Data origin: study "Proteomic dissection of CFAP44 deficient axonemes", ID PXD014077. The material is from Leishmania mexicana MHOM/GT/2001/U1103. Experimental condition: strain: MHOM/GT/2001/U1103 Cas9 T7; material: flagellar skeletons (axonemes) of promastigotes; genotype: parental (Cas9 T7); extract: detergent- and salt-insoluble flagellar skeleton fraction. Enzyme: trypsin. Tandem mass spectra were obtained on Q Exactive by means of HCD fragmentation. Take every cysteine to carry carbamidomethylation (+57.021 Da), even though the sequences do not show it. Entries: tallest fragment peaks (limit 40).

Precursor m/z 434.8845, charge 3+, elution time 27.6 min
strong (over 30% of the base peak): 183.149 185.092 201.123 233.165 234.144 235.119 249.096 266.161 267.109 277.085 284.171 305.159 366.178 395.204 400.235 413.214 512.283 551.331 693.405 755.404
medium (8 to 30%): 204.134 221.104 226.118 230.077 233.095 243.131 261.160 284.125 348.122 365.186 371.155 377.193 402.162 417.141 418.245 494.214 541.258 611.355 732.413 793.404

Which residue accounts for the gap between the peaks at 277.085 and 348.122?
Peak-to-peak difference 71.037; matches alanine (A), residue mass 71.037.

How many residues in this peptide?
12 amino acid residues.

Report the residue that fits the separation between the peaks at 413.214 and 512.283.
The observed gap, 99.069, agrees with the residue mass of valine (V), 99.068.

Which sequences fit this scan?
M(ox)EASLGSVVEHK [99%]

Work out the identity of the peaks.
- y4, 512.28
- y2, 284.17
- y3-H2O, 395.20
- y2-H2O, 266.16
- y3, 413.21
- VEH internal, 366.18
- y7, 755.40
- b2, 277.09
- b3, 348.12
- y5, 611.36
- b4-H2O, 417.14
- b4-CH4SO, 371.16
- b3-CH4SO, 284.13
- b6-CH4SO, 541.26

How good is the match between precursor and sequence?
With a calculated m/z of 434.8835, the error comes to +2.4 ppm.

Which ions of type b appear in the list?
b2 and b3.

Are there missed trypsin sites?
None.